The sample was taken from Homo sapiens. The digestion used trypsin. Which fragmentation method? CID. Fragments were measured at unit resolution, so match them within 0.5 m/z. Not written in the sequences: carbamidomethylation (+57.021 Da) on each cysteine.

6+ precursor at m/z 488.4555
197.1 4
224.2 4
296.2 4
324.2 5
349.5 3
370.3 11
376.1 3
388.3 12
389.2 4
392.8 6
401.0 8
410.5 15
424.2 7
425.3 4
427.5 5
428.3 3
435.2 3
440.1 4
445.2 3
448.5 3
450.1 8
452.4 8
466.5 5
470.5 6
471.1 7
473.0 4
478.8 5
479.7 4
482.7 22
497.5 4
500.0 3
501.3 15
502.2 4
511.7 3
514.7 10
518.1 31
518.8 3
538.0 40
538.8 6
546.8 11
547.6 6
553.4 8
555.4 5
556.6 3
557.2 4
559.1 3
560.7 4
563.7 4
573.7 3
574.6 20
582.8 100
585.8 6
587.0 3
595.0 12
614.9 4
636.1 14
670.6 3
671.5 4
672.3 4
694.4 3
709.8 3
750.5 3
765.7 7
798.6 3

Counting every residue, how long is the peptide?
25 residues long.

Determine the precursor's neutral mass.
The m/z less the proton mass (1.00728), all multiplied by 6, is 2924.689 Da.

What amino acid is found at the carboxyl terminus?
The residue is lysine (K).

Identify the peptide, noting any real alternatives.
QLVEIEKVVLHPNYHQVDIGLIKLK
Confidence: 0.99
Other possibilities: none close

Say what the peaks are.
- 388.3: y3
- 501.3: y4
- 671.5: y6
- 514.7: y13 3+
- 546.8: y14 3+
- 370.3: y3-H2O
- 389.2: y3 isotope
- 502.2: y4 isotope

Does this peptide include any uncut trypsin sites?
2, namely after K7 and K23.